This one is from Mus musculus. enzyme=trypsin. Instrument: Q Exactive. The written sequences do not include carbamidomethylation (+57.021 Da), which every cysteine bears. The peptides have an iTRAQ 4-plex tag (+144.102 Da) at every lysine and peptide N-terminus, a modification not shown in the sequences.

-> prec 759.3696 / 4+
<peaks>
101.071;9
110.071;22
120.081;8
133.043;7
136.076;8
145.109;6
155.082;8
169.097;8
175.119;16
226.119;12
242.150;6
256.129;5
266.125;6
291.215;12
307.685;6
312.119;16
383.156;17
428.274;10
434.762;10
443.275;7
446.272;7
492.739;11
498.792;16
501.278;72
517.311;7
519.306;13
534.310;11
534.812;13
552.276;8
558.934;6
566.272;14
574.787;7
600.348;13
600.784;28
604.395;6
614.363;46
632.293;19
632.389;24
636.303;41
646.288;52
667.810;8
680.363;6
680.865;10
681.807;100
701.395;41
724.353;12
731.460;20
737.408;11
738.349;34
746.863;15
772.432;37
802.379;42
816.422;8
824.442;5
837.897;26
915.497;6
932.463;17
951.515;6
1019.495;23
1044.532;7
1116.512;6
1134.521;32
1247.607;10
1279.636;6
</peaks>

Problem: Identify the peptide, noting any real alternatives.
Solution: LDNLHSCFCALQALIDSCASPASLAR (99%)

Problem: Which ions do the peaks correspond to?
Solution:
175.119  y1
446.272  y4
517.311  y5
614.363  y6
307.685  y6^2+
701.395  y7
772.432  y8
932.463  y9
1019.495  y10
1134.521  y11
1247.607  y12
600.348  b4
737.408  b5
824.442  b6
492.739  b7^2+
566.272  b8^2+
646.288  b9^2+
681.807  b10^2+
738.349  b11^2+
802.379  b12^2+
837.897  b13^2+
1116.512  y11-H2O
169.097  internal-PA
242.150  internal-LQ
256.129  internal-ASP
101.071  imm. Q
110.071  imm. H
120.081  imm. F
133.043  imm. C(cam)
145.109  tag ion